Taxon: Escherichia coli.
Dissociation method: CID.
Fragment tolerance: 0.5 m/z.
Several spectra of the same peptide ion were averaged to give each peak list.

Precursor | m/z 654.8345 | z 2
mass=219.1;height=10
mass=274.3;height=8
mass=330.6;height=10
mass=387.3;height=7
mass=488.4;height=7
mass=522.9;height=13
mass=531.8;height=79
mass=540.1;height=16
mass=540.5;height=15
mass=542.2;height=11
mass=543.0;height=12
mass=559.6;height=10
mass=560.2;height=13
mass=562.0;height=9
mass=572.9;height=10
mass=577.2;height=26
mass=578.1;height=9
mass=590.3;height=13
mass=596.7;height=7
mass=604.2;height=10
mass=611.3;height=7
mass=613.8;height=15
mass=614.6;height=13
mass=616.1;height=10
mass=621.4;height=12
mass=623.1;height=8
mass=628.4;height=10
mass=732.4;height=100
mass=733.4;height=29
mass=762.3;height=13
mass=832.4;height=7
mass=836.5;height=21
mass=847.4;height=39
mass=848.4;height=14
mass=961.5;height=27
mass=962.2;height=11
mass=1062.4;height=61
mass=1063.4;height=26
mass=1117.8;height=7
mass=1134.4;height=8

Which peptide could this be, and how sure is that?
FVTNDPM(ox)TLVR
Probability correct: 0.99

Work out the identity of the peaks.
274.3 -> y2, 387.3 -> y3, 488.4 -> y4, 732.4 -> y6, 847.4 -> y7, 961.5 -> y8, 1062.4 -> y9, 531.8 -> y9^2, 577.2 -> b5, 1134.4 -> b10, 522.9 -> y9-18^2, 560.2 -> b5-17, 219.1 -> a2, 578.1 -> b5 13C, 733.4 -> y6 13C, 848.4 -> y7 13C, 1063.4 -> y9 13C

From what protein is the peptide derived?
HTH-type transcriptional activator AaeR (aaeR, P67662), residues 218 to 228.

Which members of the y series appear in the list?
y2, y3, y4, y6, y7, y8 and y9.

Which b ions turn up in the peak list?
b5 and b10.

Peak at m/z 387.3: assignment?
m/z: 387.3 | Ion: y3 | Description: the last 3 residues (LVR), charge 1+